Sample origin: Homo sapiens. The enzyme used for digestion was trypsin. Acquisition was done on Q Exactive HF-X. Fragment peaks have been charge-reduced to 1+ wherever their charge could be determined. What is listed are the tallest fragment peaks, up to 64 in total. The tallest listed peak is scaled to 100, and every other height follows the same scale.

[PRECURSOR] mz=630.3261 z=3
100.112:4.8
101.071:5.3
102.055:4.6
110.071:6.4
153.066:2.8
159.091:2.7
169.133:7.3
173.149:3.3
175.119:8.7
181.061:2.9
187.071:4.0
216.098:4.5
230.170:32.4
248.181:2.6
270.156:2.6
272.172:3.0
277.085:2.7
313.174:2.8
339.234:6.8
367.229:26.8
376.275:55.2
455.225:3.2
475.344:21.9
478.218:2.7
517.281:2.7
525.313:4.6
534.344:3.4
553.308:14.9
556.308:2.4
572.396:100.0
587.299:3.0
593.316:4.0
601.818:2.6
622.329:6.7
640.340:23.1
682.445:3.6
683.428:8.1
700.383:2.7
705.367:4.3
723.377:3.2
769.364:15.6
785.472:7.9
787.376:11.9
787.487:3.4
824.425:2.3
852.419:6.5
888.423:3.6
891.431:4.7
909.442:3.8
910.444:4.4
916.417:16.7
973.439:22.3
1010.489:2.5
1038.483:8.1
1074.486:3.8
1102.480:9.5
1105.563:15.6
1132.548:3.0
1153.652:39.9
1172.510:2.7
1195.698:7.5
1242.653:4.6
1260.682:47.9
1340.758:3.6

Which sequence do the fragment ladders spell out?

Neutral precursor mass: 1887.956 Da, from m/z 630.3261 at charge 3+.

y ions in order from the C-terminus, measured from water plus a proton (19.018):
y1 376.275: +357.257 = K(+229.16)
y2 475.344: +99.069 = V
y3 572.396: +97.052 = P
y5 787.487: +215.091 = a gap that could be N + T, or Q + S
Between the last y ion and the whole peptide (MH+): 1101.48 = a stretch that the mass alone does not identify

b series read N-terminus first; origin at a proton (1.007):
b1 367.229: +366.222 = H with the terminal +229.16
b2 553.308: +186.079 = W
b3 640.340: +87.032 = S
b4 787.376: +147.036 = M(+15.99)
b5 916.417: +129.041 = E
b6 973.439: +57.022 = G
b7 1102.480: +129.041 = E

Sequence with mass gaps: [TMT6plex]-HWSM[Oxidation]EGE[gap 215.091]PVK[TMT6plex].

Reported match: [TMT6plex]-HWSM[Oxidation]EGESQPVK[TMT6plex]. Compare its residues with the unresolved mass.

SQ weighs 215.091, for the gap of 215.091.
Total: 1887.955 Da calculated, 1887.956 Da from the precursor.

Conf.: 99%
Labelled peaks: {"101.071": "immonium Q", "102.055": "immonium E", "110.071": "immonium H", "159.091": "immonium W", "187.071": "internal-EG", "216.098": "internal-SQ", "230.170": "tag ion", "277.085": "internal-M[Oxidation]E", "339.234": "a1", "367.229": "b1", "376.275": "y1", "475.344": "y2", "478.218": "b6-18^2+", "525.313": "a2", "553.308": "b2", "572.396": "y3", "622.329": "b3-18", "640.340": "b3", "682.445": "y4-18", "683.428": "y4-17", "723.377": "b4-64", "769.364": "b4-18", "787.376": "b4", "787.487": "y5", "852.419": "b5-64", "888.423": "a5", "909.442": "b6-64", "910.444": "b6-64 isotope", "916.417": "b5", "973.439": "b6", "1038.483": "b7-64", "1074.486": "a7", "1102.480": "b7"}